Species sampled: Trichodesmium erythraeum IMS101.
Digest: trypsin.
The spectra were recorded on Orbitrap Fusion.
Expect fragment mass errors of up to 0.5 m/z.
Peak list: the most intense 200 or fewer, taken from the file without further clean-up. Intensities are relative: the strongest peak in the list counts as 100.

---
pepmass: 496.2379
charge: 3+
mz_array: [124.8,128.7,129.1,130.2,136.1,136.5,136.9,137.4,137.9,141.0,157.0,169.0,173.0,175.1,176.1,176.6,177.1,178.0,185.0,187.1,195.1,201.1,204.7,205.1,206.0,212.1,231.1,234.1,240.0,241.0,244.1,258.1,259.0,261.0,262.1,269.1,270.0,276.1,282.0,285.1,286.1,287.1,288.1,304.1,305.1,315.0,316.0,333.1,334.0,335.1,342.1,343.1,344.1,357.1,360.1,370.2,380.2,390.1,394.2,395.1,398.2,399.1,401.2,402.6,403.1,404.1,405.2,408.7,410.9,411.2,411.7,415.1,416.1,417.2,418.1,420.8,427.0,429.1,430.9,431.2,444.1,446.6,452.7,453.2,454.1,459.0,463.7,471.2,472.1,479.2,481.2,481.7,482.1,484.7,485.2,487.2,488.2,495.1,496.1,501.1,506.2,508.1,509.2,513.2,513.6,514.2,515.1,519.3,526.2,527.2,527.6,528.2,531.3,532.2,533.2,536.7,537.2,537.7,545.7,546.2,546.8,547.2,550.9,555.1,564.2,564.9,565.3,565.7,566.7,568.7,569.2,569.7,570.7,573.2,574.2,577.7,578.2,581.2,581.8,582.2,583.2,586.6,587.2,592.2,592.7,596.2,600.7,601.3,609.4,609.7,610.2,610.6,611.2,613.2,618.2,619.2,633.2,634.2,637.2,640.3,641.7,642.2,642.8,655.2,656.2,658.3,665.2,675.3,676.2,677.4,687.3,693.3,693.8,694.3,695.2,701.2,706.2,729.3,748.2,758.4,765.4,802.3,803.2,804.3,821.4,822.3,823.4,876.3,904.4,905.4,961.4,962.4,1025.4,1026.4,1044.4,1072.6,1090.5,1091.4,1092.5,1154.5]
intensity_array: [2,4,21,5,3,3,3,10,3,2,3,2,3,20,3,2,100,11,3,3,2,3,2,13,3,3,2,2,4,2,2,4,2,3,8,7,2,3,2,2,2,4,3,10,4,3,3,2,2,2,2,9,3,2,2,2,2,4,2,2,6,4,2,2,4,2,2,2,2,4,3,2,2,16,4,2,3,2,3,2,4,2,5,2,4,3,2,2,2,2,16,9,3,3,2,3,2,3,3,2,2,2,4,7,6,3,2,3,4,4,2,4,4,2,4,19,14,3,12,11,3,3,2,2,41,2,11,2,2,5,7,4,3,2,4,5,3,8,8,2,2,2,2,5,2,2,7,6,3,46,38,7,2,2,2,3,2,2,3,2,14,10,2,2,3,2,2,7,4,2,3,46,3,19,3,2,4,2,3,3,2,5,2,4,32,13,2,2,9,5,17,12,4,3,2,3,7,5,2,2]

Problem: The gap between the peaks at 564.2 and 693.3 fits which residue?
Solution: Gap of 129.1 observed, consistent with residue mass 129.0 for glutamate (E).

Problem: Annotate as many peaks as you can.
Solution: y1 (175.1), a2 (177.1), b2 (205.1), a3 (234.1), b3 (262.1), y2 (304.1), b4 (333.1), y3 (417.2), y3 M+1 (418.1), y4-H2O (546.2), y4 (564.2), y11^2 (641.7), y5 (693.3), y6 (821.4), y6 M+1 (822.3), y8 (1025.4), y8 M+1 (1026.4), y9 (1154.5)

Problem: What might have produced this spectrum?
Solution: GFGAEGM(+15.99)KEFIER
Conf.: firm

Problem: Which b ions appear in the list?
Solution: b2, b3 and b4.

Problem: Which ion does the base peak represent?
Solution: The annotation at m/z 177.1 is a2, which stands for the first 2 residues (GF), charge 1+, minus CO.